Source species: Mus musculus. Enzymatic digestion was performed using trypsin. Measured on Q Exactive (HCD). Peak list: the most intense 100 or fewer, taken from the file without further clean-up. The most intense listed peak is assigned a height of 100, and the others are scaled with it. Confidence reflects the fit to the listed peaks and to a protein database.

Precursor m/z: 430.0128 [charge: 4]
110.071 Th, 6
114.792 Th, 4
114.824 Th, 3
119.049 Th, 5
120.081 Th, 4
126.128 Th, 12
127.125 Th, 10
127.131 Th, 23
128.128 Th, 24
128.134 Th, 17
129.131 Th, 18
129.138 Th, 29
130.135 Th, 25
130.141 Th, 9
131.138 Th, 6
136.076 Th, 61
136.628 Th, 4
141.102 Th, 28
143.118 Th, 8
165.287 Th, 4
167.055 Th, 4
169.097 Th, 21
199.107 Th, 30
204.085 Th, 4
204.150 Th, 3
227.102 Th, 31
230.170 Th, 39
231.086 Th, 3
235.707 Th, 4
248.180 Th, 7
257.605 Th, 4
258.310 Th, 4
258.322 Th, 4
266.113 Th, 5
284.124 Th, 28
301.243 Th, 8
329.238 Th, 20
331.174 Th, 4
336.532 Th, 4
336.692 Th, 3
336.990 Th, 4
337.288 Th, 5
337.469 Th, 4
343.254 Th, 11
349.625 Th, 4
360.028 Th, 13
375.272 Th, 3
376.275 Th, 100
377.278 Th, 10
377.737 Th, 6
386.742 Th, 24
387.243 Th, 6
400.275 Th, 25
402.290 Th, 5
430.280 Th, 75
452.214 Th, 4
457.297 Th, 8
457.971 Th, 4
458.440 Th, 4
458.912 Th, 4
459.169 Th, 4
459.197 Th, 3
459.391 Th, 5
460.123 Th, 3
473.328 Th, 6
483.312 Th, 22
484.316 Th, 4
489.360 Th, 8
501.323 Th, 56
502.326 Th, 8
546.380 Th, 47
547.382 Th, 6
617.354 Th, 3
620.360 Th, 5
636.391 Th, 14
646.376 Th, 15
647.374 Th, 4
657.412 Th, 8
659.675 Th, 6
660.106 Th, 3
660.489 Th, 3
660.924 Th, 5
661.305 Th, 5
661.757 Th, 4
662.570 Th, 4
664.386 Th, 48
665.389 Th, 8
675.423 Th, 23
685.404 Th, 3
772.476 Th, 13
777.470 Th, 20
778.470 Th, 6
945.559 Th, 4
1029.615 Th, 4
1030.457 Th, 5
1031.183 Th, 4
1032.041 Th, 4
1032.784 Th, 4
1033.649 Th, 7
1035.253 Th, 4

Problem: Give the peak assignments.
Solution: y1 376.275, y2 489.360, y3 546.380, y4 675.423, y5 772.476, y5²⁺ 386.742, b1 329.238, b2 400.275, b3 501.323, b4 664.386, b5 777.470, b7 945.559, y4-H2O 657.412, y5-H2O²⁺ 377.737, b3-H2O 483.312, b4-H2O 646.376, a1 301.243, a3 473.328, a4 636.391, internal-PA-CO 141.102, internal-PA 169.097, internal-PE-CO 199.107, internal-PE 227.102, internal-PEG-H2O 266.113, internal-PEG 284.124, internal-PAPEG 452.214, Imm-Y 136.076, cleaved tag 230.170, reporter ion 126.128, reporter ion 127.125, reporter ion 127.131, reporter ion 128.128, reporter ion 128.134, reporter ion 129.131, reporter ion 129.138, reporter ion 130.135, reporter ion 130.141, reporter ion 131.138, y1 iso1 377.278, y5²⁺ iso1 387.243, b3-H2O iso1 484.316, b3 iso1 502.326, y3 iso1 547.382, b4-H2O iso1 647.374, b4 iso1 665.389, b5 iso1 778.470

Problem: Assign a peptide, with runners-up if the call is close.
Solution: [TMT6plex]-VATYLPAPEGLK[TMT6plex]
Match confidence: secure, 99%

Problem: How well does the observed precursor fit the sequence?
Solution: By calculation the m/z is 430.0130, which means an error of -0.4 ppm.

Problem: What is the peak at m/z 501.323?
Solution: Identity of m/z 501.323: b3 - the first 3 residues (VAT), charge 1+.

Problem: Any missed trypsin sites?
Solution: Zero.

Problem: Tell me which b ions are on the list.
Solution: b1, b2, b3, b4, b5 and b7.